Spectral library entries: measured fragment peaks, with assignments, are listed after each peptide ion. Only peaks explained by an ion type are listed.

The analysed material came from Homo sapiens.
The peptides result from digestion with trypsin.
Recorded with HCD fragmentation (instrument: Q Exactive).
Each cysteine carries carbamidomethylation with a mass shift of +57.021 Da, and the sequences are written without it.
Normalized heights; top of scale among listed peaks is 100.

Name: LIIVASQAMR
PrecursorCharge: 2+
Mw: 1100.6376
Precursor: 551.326
mass: [158.0921, 175.1189, 199.1803, 227.1752, 287.1348, 340.2590, 592.2872, 663.3236, 762.3908, 875.4755]
int: [11.5, 42.2, 100.0, 72.1, 6.2, 9.7, 14.5, 46.7, 25.6, 22.6]
label: ["y1-NH3", "y1", "a2", "b2", "ASQ internal", "b3", "y5", "y6", "y7", "y8"]
Probability: 99%

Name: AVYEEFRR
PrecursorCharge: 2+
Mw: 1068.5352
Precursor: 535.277
mass: [112.0874, 120.0811, 136.0758, 143.1181, 158.0926, 171.1129, 175.1190, 304.1700, 450.2217, 461.2600, 478.2870, 499.7559, 590.3027, 719.3445, 882.4066]
int: [9.6, 100.0, 52.0, 52.4, 4.7, 15.5, 52.4, 11.0, 14.2, 4.0, 4.1, 7.8, 9.6, 6.5, 8.4]
label: ["immonium R-NH3", "immonium F", "immonium Y", "a2", "y1-NH3", "b2", "y1", "y4^2", "y6^2", "y3-NH3", "y3", "y7^2", "y4-NH3", "y5-NH3", "y6-NH3"]
Probability: 98%

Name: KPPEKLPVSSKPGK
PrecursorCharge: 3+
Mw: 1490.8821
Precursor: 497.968
mass: [129.1022, 130.0862, 147.1125, 204.1344, 208.1446, 209.1277, 226.1549, 283.1751, 284.1589, 301.1869, 324.1528, 355.1971, 400.2376, 452.2502, 468.2803, 565.3333, 603.3445, 682.4026, 799.4612]
int: [100.0, 12.9, 12.4, 3.5, 3.8, 4.1, 5.7, 10.1, 3.0, 39.1, 3.1, 6.4, 5.6, 13.0, 15.4, 5.8, 17.7, 3.9, 13.5]
label: ["y1-H2O", "y1-NH3", "y1", "y2", "b2-H2O", "b2-NH3", "b2", "y3-H2O", "y3-NH3", "y3", "PPE internal", "PEK internal", "y8^2", "b4", "PEKL internal", "PPEKL internal", "y6", "y13^2", "y8"]
Probability: 98%

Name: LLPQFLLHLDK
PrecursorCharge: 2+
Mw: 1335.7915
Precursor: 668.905
mass: [110.0716, 120.0811, 129.1024, 130.0863, 147.1128, 183.1495, 198.1237, 199.1805, 211.1438, 223.1552, 226.1184, 227.1750, 233.1648, 251.1498, 261.1602, 262.1397, 339.2024, 364.2340, 366.1770, 373.1890, 375.2239, 486.2701, 494.2737, 498.7846, 511.3050, 512.2824, 555.8190, 599.3541, 625.3693, 736.4140, 738.4474, 885.5210, 996.5602, 1110.6230]
int: [23.7, 32.1, 26.1, 18.8, 26.6, 7.9, 20.6, 84.3, 6.6, 8.7, 100.0, 20.1, 2.8, 25.6, 3.4, 22.2, 13.5, 15.6, 8.8, 17.7, 20.7, 9.5, 7.5, 5.7, 11.0, 26.3, 13.8, 3.5, 15.4, 6.5, 12.4, 30.5, 3.3, 7.8]
label: ["immonium H", "immonium F", "y1-H2O", "y1-NH3", "y1", "LP-CO internal", "PQ-CO internal", "a2", "LP internal", "LH-CO internal", "PQ internal", "b2", "FL-CO internal", "LH internal", "FL internal", "y2", "LPQ internal", "LLH internal", "HLD internal", "PQF internal", "y3", "LPQF internal", "y4-H2O", "y8-NH3^2", "FLLH internal", "y4", "y9^2", "b5", "y5", "PQFLLH internal", "y6", "y7", "y8-NH3", "y9"]
Probability: 99%